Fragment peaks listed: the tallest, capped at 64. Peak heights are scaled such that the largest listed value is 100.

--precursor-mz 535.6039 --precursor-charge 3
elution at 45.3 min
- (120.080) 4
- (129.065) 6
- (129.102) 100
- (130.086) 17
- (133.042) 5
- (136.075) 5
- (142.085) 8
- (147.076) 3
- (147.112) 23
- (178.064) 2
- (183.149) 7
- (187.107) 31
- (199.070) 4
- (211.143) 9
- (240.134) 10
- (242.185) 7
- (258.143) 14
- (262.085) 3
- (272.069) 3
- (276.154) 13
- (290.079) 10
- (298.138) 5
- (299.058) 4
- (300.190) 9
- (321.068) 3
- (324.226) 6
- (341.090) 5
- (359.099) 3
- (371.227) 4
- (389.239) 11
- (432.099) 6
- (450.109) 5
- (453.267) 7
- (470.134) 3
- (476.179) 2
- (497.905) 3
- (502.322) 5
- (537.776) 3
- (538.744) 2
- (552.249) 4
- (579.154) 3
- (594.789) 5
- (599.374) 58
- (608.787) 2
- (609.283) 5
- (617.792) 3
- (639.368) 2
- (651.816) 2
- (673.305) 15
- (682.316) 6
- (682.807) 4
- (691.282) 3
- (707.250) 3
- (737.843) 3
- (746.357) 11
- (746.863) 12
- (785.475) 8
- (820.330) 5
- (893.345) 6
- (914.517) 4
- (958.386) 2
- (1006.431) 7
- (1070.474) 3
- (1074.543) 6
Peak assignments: 147.11 = y1, 276.15 = y2, 389.24 = y3, 502.32 = y4, 599.37 = y5, 300.19 = y5++, 785.48 = y6, 914.52 = y7, 1074.54 = y8, 537.78 = y8++, 617.79 = y9++, 682.32 = y10++, 746.36 = y11++, 497.91 = y11+++, 242.19 = b2, 371.23 = b3, 691.28 = b5, 820.33 = b6, 1006.43 = b7, 552.25 = b8++, 608.79 = b9++, 129.10 = y1-H2O, 130.09 = y1-NH3, 258.14 = y2-H2O, 609.28 = y9-NH3++, 673.31 = y10-H2O++, 737.84 = y11-NH3++, 183.15 = int. PL-CO, 211.14 = int. PL, 262.09 = int. EC[Carbamidomethyl]-CO, 272.07 = int. EC[Carbamidomethyl]-H2O, 290.08 = int. EC[Carbamidomethyl], 321.07 = int. C[Carbamidomethyl]C[Carbamidomethyl], 324.23 = int. PLL, 432.10 = int. EC[Carbamidomethyl]C[Carbamidomethyl]-H2O, 450.11 = int. EC[Carbamidomethyl]C[Carbamidomethyl], 453.27 = int. PLLE, 476.18 = int. C[Carbamidomethyl]EK[Carboxymethyl], 579.15 = int. EC[Carbamidomethyl]C[Carbamidomethyl]E, 133.04 = C(cam) immonium, 746.86 = y11++ 13C
Top candidate: LKEC[Carbamidomethyl]C[Carbamidomethyl]EK[Carboxymethyl]PLLEK (leaning)

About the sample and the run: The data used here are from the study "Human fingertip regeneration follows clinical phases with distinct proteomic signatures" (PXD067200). The sample derives from Homo sapiens. Experimental condition: material: wound fluid; clinical group: fingertip amputation wound; treatment: silicone finger cap. Proteins were proteolysed with trypsin. Instrument used: Q Exactive HF.